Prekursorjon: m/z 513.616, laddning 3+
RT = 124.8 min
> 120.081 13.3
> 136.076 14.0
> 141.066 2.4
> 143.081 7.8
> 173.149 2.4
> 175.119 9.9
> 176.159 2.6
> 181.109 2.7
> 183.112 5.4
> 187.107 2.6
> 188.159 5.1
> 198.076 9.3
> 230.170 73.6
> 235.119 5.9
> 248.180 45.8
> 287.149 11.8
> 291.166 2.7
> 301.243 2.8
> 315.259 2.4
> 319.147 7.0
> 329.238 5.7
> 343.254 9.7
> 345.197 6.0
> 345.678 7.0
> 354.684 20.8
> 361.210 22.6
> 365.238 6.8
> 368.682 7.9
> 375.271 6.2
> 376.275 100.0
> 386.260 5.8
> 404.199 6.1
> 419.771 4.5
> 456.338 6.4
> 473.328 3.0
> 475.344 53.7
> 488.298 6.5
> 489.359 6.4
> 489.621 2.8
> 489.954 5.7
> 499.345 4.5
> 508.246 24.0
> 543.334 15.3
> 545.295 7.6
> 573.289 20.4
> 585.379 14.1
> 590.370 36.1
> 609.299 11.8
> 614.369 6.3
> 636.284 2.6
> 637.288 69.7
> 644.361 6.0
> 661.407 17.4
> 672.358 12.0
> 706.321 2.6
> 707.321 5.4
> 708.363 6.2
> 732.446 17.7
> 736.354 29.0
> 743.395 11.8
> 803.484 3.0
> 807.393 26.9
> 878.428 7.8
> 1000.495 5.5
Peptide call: (+229.16)-MM(+15.99)EVAAADVK(+229.16)
P(correct): 98%
Not ruled out: none close
Calculated monoisotopic mass: 1537.8250 Da | Explained intensity: 63% | Bond coverage: 9 of 9 | Taxon: Homo sapiens
Ions assigned:
mz,ion
376.28,y1 +K(+229.16)
475.34,y2 +V
590.37,y3 +D
661.41,y4 +A
732.45,y5 +A
803.48,y6 +A
361.21,b1 +(+229.16)-M
508.25,b2 +M(+15.99)
637.29,b3 +E
736.35,b4 +V
807.39,b5 +A
878.43,b6 +A
573.29,b3-CH4SO
672.36,b4-CH4SO
743.40,b5-CH4SO
1000.50,b8-CH4SO
609.30,a3
708.36,a4
143.08,AA internal
230.17,tag ion

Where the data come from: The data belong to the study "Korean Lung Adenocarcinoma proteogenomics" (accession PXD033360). Species sampled: Homo sapiens. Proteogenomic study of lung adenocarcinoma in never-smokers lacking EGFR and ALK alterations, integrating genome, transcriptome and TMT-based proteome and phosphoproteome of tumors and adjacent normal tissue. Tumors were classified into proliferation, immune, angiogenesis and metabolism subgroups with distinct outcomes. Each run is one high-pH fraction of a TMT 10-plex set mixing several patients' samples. Sample conditions: material: lung tissue; clinical group: never-smoker lung adenocarcinoma without EGFR or ALK alteration; extract: tryptic peptides, high-pH reversed-phase fraction, global proteome; fraction: 18. Digest: trypsin. Instrument: Q Exactive; fragmentation: HCD.